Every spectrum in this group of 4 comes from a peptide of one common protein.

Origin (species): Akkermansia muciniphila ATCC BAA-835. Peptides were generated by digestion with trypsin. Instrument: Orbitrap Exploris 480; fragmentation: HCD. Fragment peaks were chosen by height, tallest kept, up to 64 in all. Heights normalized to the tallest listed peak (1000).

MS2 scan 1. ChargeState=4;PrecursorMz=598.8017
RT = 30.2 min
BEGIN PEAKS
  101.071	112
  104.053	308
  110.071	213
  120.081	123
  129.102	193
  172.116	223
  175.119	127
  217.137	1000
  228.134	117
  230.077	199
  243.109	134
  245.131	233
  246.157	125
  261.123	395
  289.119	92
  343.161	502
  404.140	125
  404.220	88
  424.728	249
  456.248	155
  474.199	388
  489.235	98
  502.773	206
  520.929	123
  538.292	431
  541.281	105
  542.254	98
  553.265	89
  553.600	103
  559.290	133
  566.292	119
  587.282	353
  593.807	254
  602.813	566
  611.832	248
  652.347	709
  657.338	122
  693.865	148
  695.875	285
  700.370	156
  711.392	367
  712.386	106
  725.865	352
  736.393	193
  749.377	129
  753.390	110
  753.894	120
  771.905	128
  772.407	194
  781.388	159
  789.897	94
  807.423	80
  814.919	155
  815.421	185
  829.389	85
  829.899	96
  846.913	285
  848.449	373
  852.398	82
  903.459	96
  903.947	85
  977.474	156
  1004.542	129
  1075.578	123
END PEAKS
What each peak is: {"175.119": "y1 +R", "404.220": "y3 +QT", "541.281": "y4 +H", "711.392": "y6 +LG", "848.449": "y7 +H", "424.728": "y7++", "1004.542": "y9 +GV", "502.773": "y9++", "1075.578": "y10 +A", "538.292": "y10++", "602.813": "y11++ +E", "652.347": "y12++ +V", "725.865": "y13++ +M[+15.9949]", "789.897": "y14++ +Q", "846.913": "y15++ +N", "903.459": "y16++ +I", "245.131": "b2 +MI", "474.199": "b4 +ND", "587.282": "b5 +L", "700.370": "b6 +I", "593.807": "y11-H2O++", "693.865": "y13-CH4SO++", "781.388": "y14-NH3++", "814.919": "y15-CH4SO++", "217.137": "a2", "559.290": "a5", "228.134": "int IN", "230.077": "int ND", "243.109": "int NQ", "343.161": "int IND", "456.248": "int INDL", "101.071": "immonium Q", "104.053": "immonium M", "110.071": "immonium H", "815.421": "y15-CH4SO++ M+1"}
Hits:
#1 MINDLINQM[+15.9949]VEAGVHLGHQTR: 99%

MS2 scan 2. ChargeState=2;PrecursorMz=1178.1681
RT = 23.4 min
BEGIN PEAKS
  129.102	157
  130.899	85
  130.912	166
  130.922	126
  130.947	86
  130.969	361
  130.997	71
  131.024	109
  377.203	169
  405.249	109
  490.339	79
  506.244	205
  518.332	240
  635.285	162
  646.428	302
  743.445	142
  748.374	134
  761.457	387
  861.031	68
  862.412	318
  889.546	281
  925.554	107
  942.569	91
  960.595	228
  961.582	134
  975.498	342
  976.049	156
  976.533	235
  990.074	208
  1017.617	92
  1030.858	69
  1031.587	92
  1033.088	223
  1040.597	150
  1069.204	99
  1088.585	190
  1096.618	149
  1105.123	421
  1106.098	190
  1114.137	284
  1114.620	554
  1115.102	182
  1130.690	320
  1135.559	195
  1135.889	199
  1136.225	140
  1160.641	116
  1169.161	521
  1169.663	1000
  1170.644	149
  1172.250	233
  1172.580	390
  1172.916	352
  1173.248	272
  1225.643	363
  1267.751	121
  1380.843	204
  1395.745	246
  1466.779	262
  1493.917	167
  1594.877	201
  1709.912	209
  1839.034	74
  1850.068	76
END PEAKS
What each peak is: {"377.203": "y3 +TEK", "506.244": "y4 +E", "635.285": "y5 +E", "748.374": "y6 +L", "862.412": "y7 +N", "975.498": "y8 +I", "1088.585": "y9 +I", "1225.643": "y10 +H", "1395.745": "y12 +GI", "1466.779": "y13 +A", "1594.877": "y14 +K", "1709.912": "y15 +D", "976.049": "y17++ +LK", "1114.137": "y19++ +YL", "405.249": "b3 +KYL", "518.332": "b4 +L", "646.428": "b5 +K", "761.457": "b6 +D", "889.546": "b7 +K", "960.595": "b8 +A", "1017.617": "b9 +G", "1130.690": "b10 +I", "1267.751": "b11 +H", "1380.843": "b12 +I", "1493.917": "b13 +I", "861.031": "b15++ +NL", "1850.068": "b16 +E", "925.554": "b16++", "990.074": "b17++ +E", "1040.597": "b18++ +T", "1105.123": "b19++ +E", "129.102": "y1-H2O", "743.445": "b6-H2O", "942.569": "b8-H2O", "1031.587": "b18-H2O++", "1096.618": "b19-NH3++", "490.339": "a4", "1169.161": "p-H2O++", "1169.663": "p-NH3++"}
Hits:
#1 KYLLKDKAGIHIINLEETEK: 99%

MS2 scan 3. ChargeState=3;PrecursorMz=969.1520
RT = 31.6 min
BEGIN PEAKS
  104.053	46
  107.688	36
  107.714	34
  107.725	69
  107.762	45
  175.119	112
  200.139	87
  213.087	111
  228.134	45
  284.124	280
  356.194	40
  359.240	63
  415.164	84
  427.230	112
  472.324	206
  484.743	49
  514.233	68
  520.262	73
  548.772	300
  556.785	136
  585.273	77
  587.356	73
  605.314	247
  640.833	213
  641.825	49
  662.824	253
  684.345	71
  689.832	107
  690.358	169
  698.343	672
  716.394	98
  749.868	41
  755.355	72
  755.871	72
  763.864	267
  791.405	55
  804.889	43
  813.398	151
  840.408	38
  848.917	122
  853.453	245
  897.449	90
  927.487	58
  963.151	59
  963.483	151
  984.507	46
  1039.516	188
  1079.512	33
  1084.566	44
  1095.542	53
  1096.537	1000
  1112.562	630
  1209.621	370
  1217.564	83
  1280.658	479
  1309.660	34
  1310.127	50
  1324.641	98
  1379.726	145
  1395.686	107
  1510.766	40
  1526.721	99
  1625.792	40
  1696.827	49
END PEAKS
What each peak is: {"175.119": "y1 +R", "359.240": "y3 +AI", "472.324": "y4 +I", "587.356": "y5 +D", "716.394": "y6 +E", "853.453": "y7 +H", "427.230": "y7++", "484.743": "y8++ +D", "1039.516": "y9 +A", "520.262": "y9++", "1096.537": "y10 +G", "548.772": "y10++", "1280.658": "y12 +AI", "640.833": "y12++", "1379.726": "y13 +V", "1510.766": "y14 +M", "791.405": "y15++ +A", "897.449": "y17++ +PD", "228.134": "b2 +NL", "356.194": "b3 +Q", "927.487": "b8", "984.507": "b9 +G", "1112.562": "b11 +GA", "556.785": "b11++", "1209.621": "b12 +P", "605.314": "b12++", "1324.641": "b13 +D", "662.824": "b13++", "1395.686": "b14 +A", "698.343": "b14++", "1526.721": "b15 +M", "763.864": "b15++", "1625.792": "b16 +V", "813.398": "b16++", "1696.827": "b17 +A", "848.917": "b17++", "1217.564": "b24++", "1079.512": "y10-NH3", "689.832": "b14-NH3++", "755.355": "b15-NH3++", "804.889": "b16-NH3++", "840.408": "b17-NH3++", "200.139": "a2", "1084.566": "a11", "963.151": "p-H2O+++", "963.483": "p-NH3+++", "213.087": "int PD", "284.124": "int APD", "415.164": "int PDAM", "514.233": "int PDAMV", "585.273": "int PDAMVA", "104.053": "immonium M"}
Hits:
#1 NLQGIRNMGGAPDAMVAIGADHEDIAIR: 99%

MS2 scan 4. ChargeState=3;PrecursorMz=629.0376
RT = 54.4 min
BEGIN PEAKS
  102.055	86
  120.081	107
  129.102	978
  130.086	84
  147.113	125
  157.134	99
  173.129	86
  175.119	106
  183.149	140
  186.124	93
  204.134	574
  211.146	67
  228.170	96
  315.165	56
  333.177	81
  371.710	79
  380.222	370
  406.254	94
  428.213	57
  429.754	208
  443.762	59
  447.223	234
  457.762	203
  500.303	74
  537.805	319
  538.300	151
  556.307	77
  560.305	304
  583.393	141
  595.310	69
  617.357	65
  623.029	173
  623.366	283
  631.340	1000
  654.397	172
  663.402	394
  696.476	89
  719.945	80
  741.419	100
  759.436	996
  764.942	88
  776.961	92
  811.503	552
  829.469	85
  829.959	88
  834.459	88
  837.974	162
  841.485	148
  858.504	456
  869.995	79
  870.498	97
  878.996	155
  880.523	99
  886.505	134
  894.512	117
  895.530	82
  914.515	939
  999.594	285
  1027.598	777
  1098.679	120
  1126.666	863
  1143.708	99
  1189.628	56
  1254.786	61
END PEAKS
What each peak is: {"147.113": "y1 +K", "204.134": "y2 +G", "333.177": "y3 +E", "447.223": "y4 +N", "560.305": "y5 +I", "631.340": "y6 +A", "759.436": "y7 +K", "380.222": "y7++", "858.504": "y8 +V", "429.754": "y8++", "537.805": "y10++ +CI", "1189.628": "y11 +D", "595.310": "y11++", "764.942": "y14++ +LIL", "583.393": "b5", "696.476": "b6 +L", "811.503": "b7 +D", "406.254": "b7++", "914.515": "b8 +C", "457.762": "b8++", "1027.598": "b9 +I", "1126.666": "b10 +V", "663.402": "b12++ +KA", "719.945": "b13++ +I", "776.961": "b14++ +N", "841.485": "b15++ +E", "869.995": "b16++ +G", "129.102": "y1-H2O", "130.086": "y1-NH3", "186.124": "y2-H2O", "315.165": "y3-H2O", "741.419": "y7-H2O", "371.710": "y7-NH3++", "654.397": "b12-H2O++", "173.129": "a2", "623.029": "p-H2O+++", "623.366": "p-NH3+++", "228.170": "int VK", "428.213": "int AINE", "102.055": "immonium E", "870.498": "b16++ M+1"}
Hits:
#1 SIRLILDCIVKAINEGK: 99%

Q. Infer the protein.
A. Small ribosomal subunit protein uS2 (rpsB, B2UPX6).

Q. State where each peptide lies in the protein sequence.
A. MINDLINQMVEAGVHLGHQTR (1-21), KYLLKDKAGIHIINLEETEK (29-48), NLQGIRNMGGAPDAMVAIGADHEDIAIR (147-174), SIRLILDCIVKAINEGK (209-225).

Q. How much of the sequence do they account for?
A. 37% of the sequence (86 out of 231 residues).